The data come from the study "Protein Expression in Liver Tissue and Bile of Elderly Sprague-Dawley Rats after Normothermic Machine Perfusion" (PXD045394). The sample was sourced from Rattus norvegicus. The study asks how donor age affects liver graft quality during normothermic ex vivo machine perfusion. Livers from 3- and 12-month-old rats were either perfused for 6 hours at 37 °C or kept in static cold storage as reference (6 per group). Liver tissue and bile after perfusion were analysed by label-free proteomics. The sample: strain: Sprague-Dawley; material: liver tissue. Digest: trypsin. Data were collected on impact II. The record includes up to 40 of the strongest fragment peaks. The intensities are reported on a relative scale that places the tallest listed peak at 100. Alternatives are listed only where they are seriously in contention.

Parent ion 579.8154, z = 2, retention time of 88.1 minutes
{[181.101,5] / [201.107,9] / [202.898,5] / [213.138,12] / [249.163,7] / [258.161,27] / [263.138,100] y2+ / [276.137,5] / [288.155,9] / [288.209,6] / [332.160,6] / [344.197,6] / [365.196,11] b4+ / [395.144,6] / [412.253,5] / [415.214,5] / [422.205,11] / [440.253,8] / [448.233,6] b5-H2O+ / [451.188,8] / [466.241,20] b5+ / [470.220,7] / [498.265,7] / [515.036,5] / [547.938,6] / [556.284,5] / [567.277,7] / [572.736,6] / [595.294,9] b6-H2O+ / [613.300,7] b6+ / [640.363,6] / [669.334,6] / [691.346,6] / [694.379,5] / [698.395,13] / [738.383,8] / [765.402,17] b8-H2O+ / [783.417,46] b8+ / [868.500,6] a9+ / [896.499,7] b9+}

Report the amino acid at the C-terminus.
Phenylalanine [F].

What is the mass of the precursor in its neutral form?
Multiplying (m/z − 1.00728) by 2 gives a neutral mass of 1157.616 Da.

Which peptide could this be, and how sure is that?
AGVHTFLGIPF
ID confidence: 0.99
Runners-up: nothing close